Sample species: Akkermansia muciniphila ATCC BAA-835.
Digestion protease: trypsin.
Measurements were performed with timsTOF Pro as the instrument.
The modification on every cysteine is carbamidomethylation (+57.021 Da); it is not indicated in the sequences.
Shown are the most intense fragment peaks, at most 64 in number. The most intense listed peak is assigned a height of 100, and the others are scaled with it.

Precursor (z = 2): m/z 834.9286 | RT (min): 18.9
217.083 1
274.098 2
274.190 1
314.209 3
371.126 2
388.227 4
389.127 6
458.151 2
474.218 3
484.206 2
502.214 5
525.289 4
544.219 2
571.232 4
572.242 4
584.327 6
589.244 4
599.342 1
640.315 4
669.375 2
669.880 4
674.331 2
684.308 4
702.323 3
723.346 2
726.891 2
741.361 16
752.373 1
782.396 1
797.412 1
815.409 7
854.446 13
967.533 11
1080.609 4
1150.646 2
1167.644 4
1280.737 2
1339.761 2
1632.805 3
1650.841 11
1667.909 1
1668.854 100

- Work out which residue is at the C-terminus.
  Arginine, symbol R.

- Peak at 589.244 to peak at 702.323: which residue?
  The step is 113.079; leucine or isoleucine (L/I) has residue mass 113.084 and matches it.

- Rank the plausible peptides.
  1. DTDGLSILITDHNVR (99%)

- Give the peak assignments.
  b2 217.083
y2 274.190
LSI internal 314.209
b4-18 371.126
y3 388.227
b4 389.127
a5 474.218
b5-18 484.206
b5 502.214
y4 525.289
b6-18 571.232
y10^2 584.327
b6 589.244
y5 640.315
y12^2 669.375
a7 674.331
b7-18 684.308
b7 702.323
y6-18 723.346
y13^2 726.891
y6 741.361
b8-18 797.412
b8 815.409
y7 854.446
y8 967.533
y9 1080.609
y10 1167.644
y11 1280.737
parent 1668.854

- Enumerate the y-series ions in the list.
  y2, y3, y4, y5, y6, y7, y8, y9, y10, y11, y12 and y13.

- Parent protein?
  ABC transporter related (Amuc_0679, B2UPY1), residues 191 to 205.

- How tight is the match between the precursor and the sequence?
  Using the theoretical m/z of 834.9312, one obtains an error of -3.1 ppm.